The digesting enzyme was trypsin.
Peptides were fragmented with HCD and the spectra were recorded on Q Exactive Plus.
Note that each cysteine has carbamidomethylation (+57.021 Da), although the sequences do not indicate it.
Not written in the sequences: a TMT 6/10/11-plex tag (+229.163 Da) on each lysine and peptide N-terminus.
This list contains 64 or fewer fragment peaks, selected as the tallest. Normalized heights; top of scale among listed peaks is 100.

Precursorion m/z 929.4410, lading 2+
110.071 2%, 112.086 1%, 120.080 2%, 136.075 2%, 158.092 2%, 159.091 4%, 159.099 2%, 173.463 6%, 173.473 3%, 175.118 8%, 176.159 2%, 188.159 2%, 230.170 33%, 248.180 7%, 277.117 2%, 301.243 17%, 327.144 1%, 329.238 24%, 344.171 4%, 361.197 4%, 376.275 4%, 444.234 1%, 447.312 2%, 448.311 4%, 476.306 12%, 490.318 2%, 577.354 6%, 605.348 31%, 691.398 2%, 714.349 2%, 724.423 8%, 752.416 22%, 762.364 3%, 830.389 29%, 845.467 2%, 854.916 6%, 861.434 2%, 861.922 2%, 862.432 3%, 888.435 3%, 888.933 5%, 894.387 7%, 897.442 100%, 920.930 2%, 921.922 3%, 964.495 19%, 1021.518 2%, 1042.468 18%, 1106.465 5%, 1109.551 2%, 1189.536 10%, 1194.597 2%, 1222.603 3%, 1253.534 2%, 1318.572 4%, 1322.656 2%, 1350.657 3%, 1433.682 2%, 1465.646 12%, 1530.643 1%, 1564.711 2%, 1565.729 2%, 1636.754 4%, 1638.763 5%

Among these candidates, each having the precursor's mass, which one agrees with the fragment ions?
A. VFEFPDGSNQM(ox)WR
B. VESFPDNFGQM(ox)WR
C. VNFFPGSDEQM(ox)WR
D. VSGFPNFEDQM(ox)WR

Choose A, VFEFPDGSNQM(ox)WR. Ion matches (b and y): 13 for A, 5 for B, 5 for C and 5 for D.

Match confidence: very strong
Peak identities:
897.442 parent-CH4SO++
230.170 cleaved tag
605.348 b3+
830.389 y7-CH4SO+
329.238 b1+
752.416 b4+
964.495 b6+
1042.468 y9-CH4SO+
301.243 a1+
1465.646 y12-CH4SO+
476.306 b2+
1189.536 y10-CH4SO+
724.423 a4+
175.118 y1+
894.387 y7+
577.354 a3+
1106.465 y9+
159.091 imm. W
361.197 y2+
1318.572 y11-CH4SO+
344.171 y2-NH3+
448.311 a2+
1350.657 b10+
1222.603 b9+
120.080 imm. F
920.930 parent-NH3++
1253.534 y10+
1322.656 a10+
158.092 y1-NH3+
1433.682 b11-CH4SO+
1021.518 b7+
1194.597 a9+
444.234 y3-CH4SO+
112.086 imm. R-NH3